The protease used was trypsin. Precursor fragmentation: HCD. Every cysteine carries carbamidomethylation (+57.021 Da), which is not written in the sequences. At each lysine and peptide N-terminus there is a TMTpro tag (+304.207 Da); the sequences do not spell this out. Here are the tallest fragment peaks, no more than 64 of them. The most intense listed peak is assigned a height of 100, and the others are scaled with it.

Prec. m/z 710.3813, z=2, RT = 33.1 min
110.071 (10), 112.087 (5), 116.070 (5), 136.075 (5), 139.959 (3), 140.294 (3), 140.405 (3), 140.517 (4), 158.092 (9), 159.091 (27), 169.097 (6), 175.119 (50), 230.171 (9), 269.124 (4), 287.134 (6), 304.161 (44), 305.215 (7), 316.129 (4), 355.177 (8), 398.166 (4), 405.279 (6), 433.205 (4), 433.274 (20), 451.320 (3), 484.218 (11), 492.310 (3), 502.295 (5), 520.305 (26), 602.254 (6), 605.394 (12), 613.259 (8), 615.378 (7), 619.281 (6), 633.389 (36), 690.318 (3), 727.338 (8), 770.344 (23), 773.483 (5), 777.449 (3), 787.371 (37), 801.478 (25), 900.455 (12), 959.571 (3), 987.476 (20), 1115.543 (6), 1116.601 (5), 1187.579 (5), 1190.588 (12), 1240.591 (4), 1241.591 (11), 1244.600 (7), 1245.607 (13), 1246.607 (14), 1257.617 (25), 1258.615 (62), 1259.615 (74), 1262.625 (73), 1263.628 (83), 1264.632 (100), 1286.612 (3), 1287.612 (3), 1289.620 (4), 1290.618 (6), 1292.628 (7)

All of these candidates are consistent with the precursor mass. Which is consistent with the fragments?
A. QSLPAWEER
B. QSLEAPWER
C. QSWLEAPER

Answer: A
Ion matches (b and y): 12 for A, 9 for B and 7 for C.

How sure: high, 99%
Peak identities: 175.12 y1 | 304.16 y2 | 433.21 y3 | 619.28 y4 | 690.32 y5 | 787.37 y6 | 900.46 y7 | 433.27 b1 | 520.31 b2 | 633.39 b3 | 801.48 b5 | 1116.60 b7 | 158.09 y1-NH3 | 287.13 y2-NH3 | 602.25 y4-NH3 | 770.34 y6-NH3 | 502.30 b2-H2O | 615.38 b3-H2O | 405.28 a1 | 492.31 a2 | 605.39 a3 | 773.48 a5 | 355.18 internal PAW | 484.22 internal PAWE | 613.26 internal PAWEE | 112.09 imm(R-NH3) | 159.09 imm(W) | 305.22 whole tag